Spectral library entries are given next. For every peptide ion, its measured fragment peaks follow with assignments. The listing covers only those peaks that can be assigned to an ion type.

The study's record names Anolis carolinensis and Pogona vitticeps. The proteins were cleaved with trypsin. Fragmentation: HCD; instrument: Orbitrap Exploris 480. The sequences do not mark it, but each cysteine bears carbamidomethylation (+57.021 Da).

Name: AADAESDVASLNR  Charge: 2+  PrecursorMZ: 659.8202
115.087 219 a2
143.082 322 b2
159.077 124 internal-AS
173.094 43 internal-AE-CO
175.120 61 y1
187.072 175 internal-AD
201.088 114 internal-AE
240.099 40 b3-H2O
258.110 590 b3
272.133 42 y2-NH3
289.163 68 y2
301.153 68 a4
316.115 125 internal-DAE
329.148 166 b4
387.149 89 internal-ADAE
402.246 63 y3
458.184 38 b5
489.279 248 y4
560.316 511 y5
774.412 320 y7
861.446 999 y8
972.475 96 y9-H2O
990.488 602 y9
1061.526 261 y10
1176.564 243 y11
Probability: 0.99

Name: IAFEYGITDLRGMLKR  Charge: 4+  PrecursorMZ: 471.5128
120.082 714 Imm-F
136.076 552 Imm-Y
157.133 249 a2
175.120 539 y1
185.129 263 b2
437.280 670 y7++
486.280 210 y8-NH3++
494.791 269 y8++
545.316 895 y9++
601.864 218 y10++
604.365 193 y5
630.376 671 y11++
711.899 999 y12++
776.422 514 y13++
Probability: 0.99